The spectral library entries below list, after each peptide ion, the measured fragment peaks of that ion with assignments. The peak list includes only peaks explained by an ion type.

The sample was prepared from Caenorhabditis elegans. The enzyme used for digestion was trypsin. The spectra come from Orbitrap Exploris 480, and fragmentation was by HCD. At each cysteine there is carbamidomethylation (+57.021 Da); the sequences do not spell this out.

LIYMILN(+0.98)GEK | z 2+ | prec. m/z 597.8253
[129.102] 10 "y_1-H2O"
[130.086] 7 "y_1-NH3"
[136.075] 100 "immonium Y"
[147.112] 13 "y_1"
[199.180] 56 "a_2"
[227.174] 20 "b_2"
[333.176] 10 "y_3"
[390.237] 7 "b_3"
[408.192] 6 "int IYM"
[448.203] 30 "y_4"
[561.284] 14 "y_5"
[634.356] 8 "b_5"
[674.369] 22 "y_6"
[805.417] 14 "y_7"
[968.469] 45 "y_8"
Match confidence: almost certain